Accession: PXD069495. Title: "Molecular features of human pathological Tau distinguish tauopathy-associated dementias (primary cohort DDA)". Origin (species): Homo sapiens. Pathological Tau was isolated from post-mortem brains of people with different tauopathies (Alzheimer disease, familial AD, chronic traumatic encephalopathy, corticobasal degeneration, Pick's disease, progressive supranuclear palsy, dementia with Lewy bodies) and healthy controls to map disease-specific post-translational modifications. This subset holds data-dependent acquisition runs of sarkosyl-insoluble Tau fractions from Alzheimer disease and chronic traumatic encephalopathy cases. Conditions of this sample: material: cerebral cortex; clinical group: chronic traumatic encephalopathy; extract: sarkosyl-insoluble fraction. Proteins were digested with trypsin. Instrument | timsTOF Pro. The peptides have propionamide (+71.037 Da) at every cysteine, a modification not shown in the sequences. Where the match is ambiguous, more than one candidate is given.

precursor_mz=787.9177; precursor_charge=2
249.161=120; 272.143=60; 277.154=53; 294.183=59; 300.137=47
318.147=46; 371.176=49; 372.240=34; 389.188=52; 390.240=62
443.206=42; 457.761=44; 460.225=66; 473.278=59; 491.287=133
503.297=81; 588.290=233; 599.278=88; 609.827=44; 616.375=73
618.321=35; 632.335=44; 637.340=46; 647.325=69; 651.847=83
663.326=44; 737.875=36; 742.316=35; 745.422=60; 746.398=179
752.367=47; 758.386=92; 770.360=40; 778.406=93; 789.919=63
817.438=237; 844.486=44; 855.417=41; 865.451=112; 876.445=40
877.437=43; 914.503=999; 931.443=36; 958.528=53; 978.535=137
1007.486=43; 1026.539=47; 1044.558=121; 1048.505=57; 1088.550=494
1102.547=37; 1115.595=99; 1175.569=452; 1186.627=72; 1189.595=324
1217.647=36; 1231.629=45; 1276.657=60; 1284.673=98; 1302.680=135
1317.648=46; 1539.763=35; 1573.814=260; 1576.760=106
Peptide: SVMAAAQVAGLNCLR [90%]
Mods: only the fixed ones | Molecular formula: C65H115N21O20S2 | Monoisotopic mass: 1573.8069 Da | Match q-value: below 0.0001 | Taxon: Homo sapiens | Residues the ladder does not order: S1-M3, Q7-V8, G10-R15
Peak labels:
817.44 y7
746.40 y6
1044.56 y9
1115.60 y10
758.39 b8
1186.63 y11
460.23 b5
389.19 b4
371.18 b4-H2O
300.14 b3-H2O
318.15 b3